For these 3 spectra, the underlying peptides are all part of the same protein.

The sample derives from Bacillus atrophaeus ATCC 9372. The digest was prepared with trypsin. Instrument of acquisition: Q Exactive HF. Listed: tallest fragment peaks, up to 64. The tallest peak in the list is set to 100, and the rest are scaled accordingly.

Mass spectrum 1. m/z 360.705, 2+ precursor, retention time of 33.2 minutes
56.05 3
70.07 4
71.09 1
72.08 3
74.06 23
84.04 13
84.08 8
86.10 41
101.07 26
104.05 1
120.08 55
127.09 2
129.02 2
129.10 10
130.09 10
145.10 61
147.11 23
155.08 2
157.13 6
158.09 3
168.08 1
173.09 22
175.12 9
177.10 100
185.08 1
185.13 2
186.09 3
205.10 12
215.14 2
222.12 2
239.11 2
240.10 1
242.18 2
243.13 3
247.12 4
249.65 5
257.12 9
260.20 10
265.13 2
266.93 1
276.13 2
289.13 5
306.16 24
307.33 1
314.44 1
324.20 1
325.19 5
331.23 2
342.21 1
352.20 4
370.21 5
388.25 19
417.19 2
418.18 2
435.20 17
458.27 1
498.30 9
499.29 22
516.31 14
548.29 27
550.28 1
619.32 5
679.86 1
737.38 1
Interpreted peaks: 147.11 is y1, 260.20 is y2, 331.23 is y3, 388.25 is y4, 516.31 is y5, 205.10 is b2, 129.10 is y1-H2O, 130.09 is y1-NH3, 242.18 is y2-H2O, 499.29 is y5-NH3, 177.10 is a2, 352.20 is precursor-NH3++, 157.13 is AI-CO internal, 158.09 is QG-CO internal, 185.13 is AI internal, 186.09 is QG internal, 257.12 is QGA internal, 276.13 is FQ internal, 370.21 is QGAI internal, 84.04 is immonium Q-NH3, 84.08 is immonium K-NH3, 86.10 is immonium L/I, 101.07 is immonium Q, 120.08 is immonium F
Top hit: GFQGAIK, probability 99%

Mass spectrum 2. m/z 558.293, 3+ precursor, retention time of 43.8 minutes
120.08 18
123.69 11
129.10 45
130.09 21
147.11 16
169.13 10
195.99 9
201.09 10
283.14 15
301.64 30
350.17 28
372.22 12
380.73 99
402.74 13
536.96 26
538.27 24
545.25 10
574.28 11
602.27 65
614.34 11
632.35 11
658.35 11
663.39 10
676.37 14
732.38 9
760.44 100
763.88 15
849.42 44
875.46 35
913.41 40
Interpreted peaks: 147.11 is y1, 663.39 is y5, 760.44 is y6, 380.73 is y6++, 875.46 is y7, 545.25 is b5, 602.27 is b6, 301.64 is b6++, 350.17 is b7++, 913.41 is b9, 763.88 is b14++, 129.10 is y1-H2O, 130.09 is y1-NH3, 372.22 is y6-NH3++, 538.27 is b6-CH4SO, 849.42 is b9-CH4SO, 574.28 is a6, 536.96 is precursor-CH4SO+++, 614.34 is PNRVF internal, 120.08 is immonium F
Top hit: RPGSM[Oxidation]GPVDPNRVFK, probability 99%

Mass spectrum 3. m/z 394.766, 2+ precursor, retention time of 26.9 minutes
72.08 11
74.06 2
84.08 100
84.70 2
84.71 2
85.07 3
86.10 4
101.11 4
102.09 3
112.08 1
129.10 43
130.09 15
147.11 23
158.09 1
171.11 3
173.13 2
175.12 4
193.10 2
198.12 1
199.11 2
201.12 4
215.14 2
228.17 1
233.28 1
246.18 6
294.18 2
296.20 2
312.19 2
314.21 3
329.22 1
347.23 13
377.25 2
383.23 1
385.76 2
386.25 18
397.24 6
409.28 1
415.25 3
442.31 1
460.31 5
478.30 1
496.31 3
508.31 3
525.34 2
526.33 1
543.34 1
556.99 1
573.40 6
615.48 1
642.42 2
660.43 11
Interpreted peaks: 147.11 is y1, 246.18 is y2, 347.23 is y3, 460.31 is y4, 573.40 is y5, 660.43 is y6, 329.22 is b3, 442.31 is b4, 543.34 is b5, 642.42 is b6, 129.10 is y1-H2O, 130.09 is y1-NH3, 228.17 is y2-H2O, 198.12 is b2-H2O, 199.11 is b2-NH3, 312.19 is b3-NH3, 525.34 is b5-H2O, 101.11 is a1, 385.76 is precursor-H2O++, 386.25 is precursor-NH3++, 296.20 is SLI-H2O internal, 314.21 is SLI internal, 415.25 is SLIT internal, 72.08 is immonium V, 74.06 is immonium T, 84.08 is immonium K-NH3, 86.10 is immonium L/I
Top hit: KSLITVK, probability 99%

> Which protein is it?
Large ribosomal subunit protein uL3 (rplC, A0ABN3ZFE3).

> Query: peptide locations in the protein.
GFQGAIK (118-124), RPGSMGPVDPNRVFK (142-156), KSLITVK (197-203).

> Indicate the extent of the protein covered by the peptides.
Coverage = 29/209 residues = 14%.